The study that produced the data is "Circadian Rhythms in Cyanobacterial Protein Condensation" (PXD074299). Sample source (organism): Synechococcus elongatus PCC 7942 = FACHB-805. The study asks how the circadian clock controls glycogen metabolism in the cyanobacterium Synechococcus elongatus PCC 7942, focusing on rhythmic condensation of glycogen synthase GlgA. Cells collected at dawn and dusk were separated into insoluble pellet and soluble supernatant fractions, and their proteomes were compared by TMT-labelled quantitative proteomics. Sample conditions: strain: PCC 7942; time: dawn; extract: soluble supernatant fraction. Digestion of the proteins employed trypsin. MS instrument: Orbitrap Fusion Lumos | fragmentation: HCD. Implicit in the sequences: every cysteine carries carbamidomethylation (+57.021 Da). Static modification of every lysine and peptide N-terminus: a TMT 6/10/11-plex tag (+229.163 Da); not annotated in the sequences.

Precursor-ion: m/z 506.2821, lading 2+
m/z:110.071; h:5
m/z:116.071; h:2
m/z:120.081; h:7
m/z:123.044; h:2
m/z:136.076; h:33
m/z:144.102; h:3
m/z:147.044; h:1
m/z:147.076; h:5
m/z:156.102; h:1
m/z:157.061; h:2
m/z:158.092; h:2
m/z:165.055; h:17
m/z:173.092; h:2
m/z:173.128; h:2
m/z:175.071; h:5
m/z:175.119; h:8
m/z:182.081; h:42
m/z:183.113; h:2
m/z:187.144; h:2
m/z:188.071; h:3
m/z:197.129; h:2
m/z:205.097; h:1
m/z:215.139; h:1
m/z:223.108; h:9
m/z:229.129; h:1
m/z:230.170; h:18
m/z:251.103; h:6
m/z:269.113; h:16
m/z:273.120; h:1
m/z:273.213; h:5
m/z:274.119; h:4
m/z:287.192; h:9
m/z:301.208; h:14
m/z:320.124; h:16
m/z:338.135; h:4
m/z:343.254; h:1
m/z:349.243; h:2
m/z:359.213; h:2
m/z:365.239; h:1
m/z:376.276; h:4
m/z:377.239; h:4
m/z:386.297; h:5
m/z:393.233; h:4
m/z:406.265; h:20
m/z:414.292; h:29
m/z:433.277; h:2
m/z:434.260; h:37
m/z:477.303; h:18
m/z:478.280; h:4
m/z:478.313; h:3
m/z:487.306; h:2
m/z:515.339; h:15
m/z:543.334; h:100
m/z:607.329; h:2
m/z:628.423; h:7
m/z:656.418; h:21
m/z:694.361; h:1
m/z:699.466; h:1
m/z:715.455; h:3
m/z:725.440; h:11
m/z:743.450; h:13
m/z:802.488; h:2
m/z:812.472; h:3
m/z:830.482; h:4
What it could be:
1. ALEISSY, high, 99%
Formula: C43[13C]4H75N8[15N]O15; Precursor error: +0.9 ppm; Explained intensity: 63%; Bond coverage: 6 of 6; Peptide ends: one end was not made by the enzyme; Stretches of unproven order: none
Labelled peaks:
m/z 182.081: y1
m/z 269.113: y2
m/z 301.208: b1
m/z 414.292: b2
m/z 543.334: b3
m/z 656.418: b4
m/z 743.450: b5
m/z 830.482: b6
m/z 251.103: y2-H2O
m/z 338.135: y3-H2O
m/z 725.440: b5-H2O
m/z 812.472: b6-H2O
m/z 273.213: a1
m/z 386.297: a2
m/z 515.339: a3
m/z 628.423: a4
m/z 715.455: a5
m/z 802.488: a6
m/z 147.076: int SS-CO
m/z 157.061: int SS-H2O
m/z 175.071: int SS
m/z 136.076: Imm-Y
m/z 230.170: tag ion